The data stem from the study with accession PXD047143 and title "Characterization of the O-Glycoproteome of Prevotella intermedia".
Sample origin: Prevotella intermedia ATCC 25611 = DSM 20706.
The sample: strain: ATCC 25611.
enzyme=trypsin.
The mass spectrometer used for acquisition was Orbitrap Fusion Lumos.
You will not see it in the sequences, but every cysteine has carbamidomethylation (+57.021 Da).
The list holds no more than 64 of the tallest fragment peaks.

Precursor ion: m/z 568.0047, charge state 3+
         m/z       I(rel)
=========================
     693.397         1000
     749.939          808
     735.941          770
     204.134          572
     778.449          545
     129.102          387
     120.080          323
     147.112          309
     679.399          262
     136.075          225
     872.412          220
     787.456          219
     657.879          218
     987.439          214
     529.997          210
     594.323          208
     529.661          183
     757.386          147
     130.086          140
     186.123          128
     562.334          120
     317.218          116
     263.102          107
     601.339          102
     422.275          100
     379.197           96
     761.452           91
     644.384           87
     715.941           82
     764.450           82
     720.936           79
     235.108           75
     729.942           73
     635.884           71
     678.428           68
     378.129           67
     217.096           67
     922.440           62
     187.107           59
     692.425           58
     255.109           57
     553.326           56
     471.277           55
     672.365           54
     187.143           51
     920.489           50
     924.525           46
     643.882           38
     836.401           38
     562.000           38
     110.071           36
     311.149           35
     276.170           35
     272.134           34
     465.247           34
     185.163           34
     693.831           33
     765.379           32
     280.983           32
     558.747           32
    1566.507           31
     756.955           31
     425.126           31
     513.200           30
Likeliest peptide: DRLSVTLRPYLAIGK, probability 0.50 / DRLSVTLRPYLALGK, probability 0.50
Fragment ions (first sequence):
* 129.102 = y1-H2O
* 130.086 = y1-NH3
* 136.075 = imm(Y)
* 147.112 = y1
* 186.123 = y2-H2O
* 187.107 = y2-NH3
* 204.134 = y2
* 255.109 = b2-NH3
* 272.134 = b2
* 317.218 = y3
* 471.277 = b8^2
* 529.661 = y14^3
* 529.997 = y14^3 isotope
* 562.000 = prec-H2O^3
* 562.334 = prec-NH3^3
* 601.339 = b10^2
* 657.879 = b11^2
* 672.365 = b6
* 693.397 = b12^2
* 715.941 = y13^2
* 749.939 = b13^2
* 761.452 = y7
* 778.449 = b14^2
* 924.525 = b8-NH3